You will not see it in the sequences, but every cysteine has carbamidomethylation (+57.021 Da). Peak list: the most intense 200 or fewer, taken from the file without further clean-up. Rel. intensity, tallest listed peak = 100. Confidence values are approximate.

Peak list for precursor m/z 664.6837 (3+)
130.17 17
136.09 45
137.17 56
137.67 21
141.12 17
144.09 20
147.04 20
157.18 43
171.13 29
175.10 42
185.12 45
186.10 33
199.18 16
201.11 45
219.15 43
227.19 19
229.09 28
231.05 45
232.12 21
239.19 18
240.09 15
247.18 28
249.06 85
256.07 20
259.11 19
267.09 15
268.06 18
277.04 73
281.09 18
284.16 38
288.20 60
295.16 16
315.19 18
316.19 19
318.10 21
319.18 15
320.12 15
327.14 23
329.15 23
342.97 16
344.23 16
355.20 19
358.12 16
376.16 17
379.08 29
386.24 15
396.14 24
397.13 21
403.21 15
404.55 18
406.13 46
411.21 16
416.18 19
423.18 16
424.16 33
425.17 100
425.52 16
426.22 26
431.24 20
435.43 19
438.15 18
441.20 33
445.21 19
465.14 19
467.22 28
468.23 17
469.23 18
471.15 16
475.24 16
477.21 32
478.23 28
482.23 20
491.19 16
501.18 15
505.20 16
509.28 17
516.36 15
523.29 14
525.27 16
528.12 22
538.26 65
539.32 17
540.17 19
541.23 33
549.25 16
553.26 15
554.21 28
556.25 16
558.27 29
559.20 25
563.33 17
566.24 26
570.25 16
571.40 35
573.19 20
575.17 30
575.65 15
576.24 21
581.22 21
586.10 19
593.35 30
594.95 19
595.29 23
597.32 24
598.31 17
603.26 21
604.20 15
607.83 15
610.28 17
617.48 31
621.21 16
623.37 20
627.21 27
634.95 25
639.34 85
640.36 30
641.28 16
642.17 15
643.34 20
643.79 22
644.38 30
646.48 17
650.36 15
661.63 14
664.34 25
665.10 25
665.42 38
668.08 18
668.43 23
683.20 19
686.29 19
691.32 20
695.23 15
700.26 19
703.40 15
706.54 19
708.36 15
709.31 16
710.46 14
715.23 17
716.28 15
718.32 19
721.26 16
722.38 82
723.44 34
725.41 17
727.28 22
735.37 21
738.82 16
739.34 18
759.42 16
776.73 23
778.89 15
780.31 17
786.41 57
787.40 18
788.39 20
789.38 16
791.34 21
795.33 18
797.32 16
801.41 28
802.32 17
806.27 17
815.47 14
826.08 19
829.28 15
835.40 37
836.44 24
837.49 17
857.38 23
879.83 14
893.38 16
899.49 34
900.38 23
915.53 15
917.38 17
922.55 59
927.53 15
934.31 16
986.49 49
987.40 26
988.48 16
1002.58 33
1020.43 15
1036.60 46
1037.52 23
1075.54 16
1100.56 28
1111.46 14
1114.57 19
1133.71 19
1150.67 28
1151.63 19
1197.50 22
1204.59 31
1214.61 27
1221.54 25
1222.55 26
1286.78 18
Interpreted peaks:
y1	175.10
a2	249.06
b2-H2O	259.11
b2	277.04
y2	288.20
a3	396.14
b3	424.16
y3	425.17
b4-H2O	505.20
b4	523.29
y4	538.26
y4 M+1	539.32
y10(2+)	607.83
y5	639.34
y5 M+1	640.36
y11(2+)	643.34
y13(2+)	735.37
y6	786.41
y6 M+1	787.40
y7	899.49
y7 M+1	900.38
y8	986.49
y8 M+1	987.40
y9	1100.56
y10	1214.61
Top hit: EFFVALANNSLM(ox)TLHIR
Probability: 99%
Molecular formula: C90H142N24O25S | Monoisotopic mass: 1991.0299 Da | Share of listed intensity explained: 20% | Bonds covered: 14 of 16 | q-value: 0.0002

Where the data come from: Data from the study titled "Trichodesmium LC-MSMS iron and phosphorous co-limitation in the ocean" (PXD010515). The biological source of the sample is Trichodesmium erythraeum IMS101. Experimental condition: strain: IMS101. Digested with trypsin. The peptides were measured on Orbitrap Fusion. Fragment m/z values are accurate only to about 0.5.